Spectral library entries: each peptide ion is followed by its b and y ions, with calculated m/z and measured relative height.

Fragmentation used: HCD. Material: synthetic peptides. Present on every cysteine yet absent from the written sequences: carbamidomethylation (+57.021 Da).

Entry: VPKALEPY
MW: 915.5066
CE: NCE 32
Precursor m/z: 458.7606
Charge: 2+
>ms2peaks
182.081, int 8.0 (y1)
197.128, int 4.0 (b2)
279.134, int 100.0 (y2)
325.223, int 5.0 (b3)
368.224, int 2.0 (b7²⁺)
396.261, int 7.0 (b4)
408.177, int 1.0 (y3)
409.226, int 13.0 (y7²⁺)
509.345, int 6.0 (b5)
638.387, int 31.0 (b6)
720.393, int 6.0 (y6)
817.445, int 13.0 (y7)

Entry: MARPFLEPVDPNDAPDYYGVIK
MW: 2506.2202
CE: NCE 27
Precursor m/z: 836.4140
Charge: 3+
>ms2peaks
147.113, int 6.0 (y1)
260.197, int 5.0 (y2)
359.186, int 8.0 (b3)
359.265, int 1.0 (y3)
416.287, int 8.0 (y4)
423.221, int 5.0 (b7²⁺)
471.747, int 11.0 (b8²⁺)
477.750, int 18.0 (y8²⁺)
513.269, int 2.0 (y9²⁺)
521.281, int 2.0 (b9²⁺)
578.795, int 3.0 (b10²⁺)
579.350, int 5.0 (y5)
603.307, int 4.0 (b5)
627.321, int 2.0 (b11²⁺)
676.330, int 54.0 (y12²⁺)
684.342, int 1.0 (b12²⁺)
716.391, int 15.0 (b6)
733.844, int 9.0 (y13²⁺)
741.856, int 3.0 (b13²⁺)
742.413, int 11.0 (y6)
777.375, int 9.0 (b14²⁺)
831.904, int 11.0 (y15²⁺)
845.434, int 86.0 (b7)
857.440, int 7.0 (y7)
942.487, int 1.0 (b8)
954.493, int 100.0 (y8)
1025.530, int 22.0 (y9)
1041.555, int 34.0 (b9)
1124.523, int 1.0 (b20²⁺)
1140.557, int 19.0 (y10)
1156.582, int 95.0 (b10)
1254.600, int 10.0 (y11)
1351.653, int 26.0 (y12)
1466.680, int 8.0 (y13)
1482.705, int 3.0 (b13)
1553.742, int 4.0 (b14)

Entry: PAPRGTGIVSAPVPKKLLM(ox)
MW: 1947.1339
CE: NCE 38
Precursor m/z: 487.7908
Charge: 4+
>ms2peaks
166.053, int 34.5 (y1)
169.097, int 42.5 (b2)
249.160, int 1.1 (y6³⁺)
279.137, int 11.5 (y2)
319.174, int 6.9 (b7²⁺)
373.236, int 44.8 (y6²⁺)
375.716, int 50.6 (b8²⁺)
392.221, int 4.6 (y3)
422.770, int 2.3 (y7²⁺)
425.251, int 40.2 (b9²⁺)
468.767, int 49.4 (b10²⁺)
471.296, int 11.5 (y8²⁺)
504.285, int 8.0 (b11²⁺)
506.815, int 3.4 (y9²⁺)
520.316, int 25.3 (y4)
580.320, int 2.3 (b6)
594.022, int 3.4 (y17³⁺)
599.865, int 2.3 (y11²⁺)
637.342, int 27.6 (b7)
648.411, int 17.2 (y5)
745.464, int 100.0 (y6)
750.426, int 67.8 (b8)
844.532, int 5.7 (y7)
849.494, int 10.3 (b9)
936.526, int 6.9 (b10)
941.585, int 12.6 (y8)
1007.563, int 10.3 (b11)
1099.654, int 1.1 (y10)

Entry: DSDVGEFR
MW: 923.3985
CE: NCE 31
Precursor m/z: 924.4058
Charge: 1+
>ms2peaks
175.119, int 19.0 (y1)
318.093, int 11.0 (b3)
322.187, int 35.0 (y2)
417.162, int 2.0 (b4)
474.183, int 3.0 (b5)
508.251, int 5.0 (y4)
603.226, int 6.0 (b6)
607.320, int 100.0 (y5)
722.347, int 5.0 (y6)
809.379, int 52.0 (y7)

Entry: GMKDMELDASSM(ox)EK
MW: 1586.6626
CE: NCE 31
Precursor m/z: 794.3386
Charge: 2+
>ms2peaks
147.113, int 15.8 (y1)
189.069, int 7.9 (b2)
276.155, int 10.5 (y2)
317.164, int 13.2 (b3)
423.191, int 15.8 (y3)
432.191, int 73.7 (b4)
510.223, int 21.1 (y4)
563.232, int 31.6 (b5)
597.255, int 34.2 (y5)
668.292, int 97.4 (y6)
692.274, int 34.2 (b6)
700.308, int 100.0 (y12²⁺)
765.828, int 10.5 (y13²⁺)
783.319, int 63.1 (y7)
805.358, int 21.1 (b7)
896.403, int 65.8 (y8)
920.385, int 18.4 (b8)
991.422, int 7.9 (b9)
1025.446, int 55.3 (y9)
1078.454, int 5.3 (b10)
1156.486, int 47.4 (y10)
1271.513, int 76.3 (y11)
1399.608, int 10.5 (y12)

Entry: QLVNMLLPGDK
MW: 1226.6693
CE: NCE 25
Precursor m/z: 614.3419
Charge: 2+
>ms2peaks
147.113, int 11.0 (y1)
242.150, int 25.0 (b2)
262.140, int 3.0 (y2)
319.161, int 3.0 (y3)
341.218, int 14.0 (b3)
416.214, int 100.0 (y4)
444.236, int 5.0 (y8²⁺)
455.261, int 3.0 (b4)
493.771, int 2.0 (y9²⁺)
529.298, int 32.0 (y5)
586.302, int 5.0 (b5)
642.382, int 32.0 (y6)
699.386, int 3.0 (b6)
773.423, int 15.0 (y7)
812.470, int 5.0 (b7)
887.466, int 43.0 (y8)
986.534, int 41.0 (y9)

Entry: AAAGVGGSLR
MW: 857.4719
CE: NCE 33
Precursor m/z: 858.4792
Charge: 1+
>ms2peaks
175.119, int 100.0 (y1)
271.140, int 42.0 (b4)
288.203, int 8.0 (y2)
370.208, int 20.0 (b5)
427.230, int 12.0 (b6)
432.257, int 11.0 (y4)
484.251, int 10.0 (b7)
489.278, int 9.0 (y5)
645.368, int 12.0 (y7)

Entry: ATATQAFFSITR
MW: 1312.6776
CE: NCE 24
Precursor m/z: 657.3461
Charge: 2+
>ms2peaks
173.092, int 25.0 (b2)
175.119, int 6.0 (y1)
244.129, int 4.0 (b3)
276.167, int 16.0 (y2)
345.177, int 22.0 (b4)
389.251, int 11.0 (y3)
473.235, int 14.0 (b5)
476.283, int 31.0 (y4)
485.261, int 8.0 (y8²⁺)
535.785, int 22.0 (y9²⁺)
544.273, int 15.0 (b6)
571.304, int 12.0 (y10²⁺)
621.828, int 7.0 (y11²⁺)
623.351, int 51.0 (y5)
691.341, int 6.0 (b7)
770.420, int 80.0 (y6)
838.409, int 4.0 (b8)
841.457, int 100.0 (y7)
925.441, int 1.0 (b9)
969.515, int 50.0 (y8)
1070.563, int 29.0 (y9)
1141.600, int 20.0 (y10)

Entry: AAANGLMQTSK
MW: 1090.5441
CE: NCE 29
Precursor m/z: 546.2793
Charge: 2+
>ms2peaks
143.081, int 98.0 (b2)
147.113, int 17.0 (y1)
214.119, int 28.0 (b3)
234.145, int 12.0 (y2)
328.162, int 9.0 (b4)
335.193, int 31.0 (y3)
385.183, int 2.0 (b5)
439.724, int 8.0 (y8²⁺)
463.251, int 24.0 (y4)
475.242, int 3.0 (y9²⁺)
510.761, int 3.0 (y10²⁺)
594.292, int 100.0 (y5)
707.376, int 28.0 (y6)
764.397, int 91.0 (y7)
878.440, int 77.0 (y8)
949.477, int 66.0 (y9)
1020.514, int 6.0 (y10)

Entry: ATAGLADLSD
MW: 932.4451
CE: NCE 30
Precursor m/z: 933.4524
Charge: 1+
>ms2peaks
173.092, int 22.2 (b2)
221.077, int 27.1 (y2)
244.129, int 13.6 (b3)
301.151, int 93.8 (b4)
334.161, int 12.3 (y3)
414.235, int 100.0 (b5)
485.272, int 37.0 (b6)
600.299, int 90.1 (b7)
713.383, int 23.5 (b8)

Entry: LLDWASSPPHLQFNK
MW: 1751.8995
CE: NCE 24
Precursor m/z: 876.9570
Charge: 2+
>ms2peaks
147.113, int 3.0 (y1)
227.175, int 8.0 (b2)
261.156, int 8.0 (y2)
342.202, int 23.0 (b3)
408.224, int 13.0 (y3)
490.769, int 2.0 (y8²⁺)
528.282, int 9.0 (b4)
536.283, int 11.0 (y4)
577.801, int 2.0 (y10²⁺)
599.319, int 20.0 (b5)
613.320, int 4.0 (y11²⁺)
649.367, int 7.0 (y5)
686.351, int 7.0 (b6)
706.359, int 33.0 (y12²⁺)
763.873, int 34.0 (y13²⁺)
773.383, int 13.0 (b7)
786.426, int 5.0 (y6)
803.904, int 1.0 (b14²⁺)
820.415, int 8.0 (y14²⁺)
883.478, int 9.0 (y7)
980.531, int 100.0 (y8)
1067.563, int 27.0 (y9)
1104.547, int 5.0 (b10)
1154.595, int 53.0 (y10)
1217.631, int 7.0 (b11)
1225.632, int 30.0 (y11)
1345.690, int 8.0 (b12)
1411.712, int 6.0 (y12)
1492.758, int 4.0 (b13)
1526.739, int 7.0 (y13)
1606.801, int 2.0 (b14)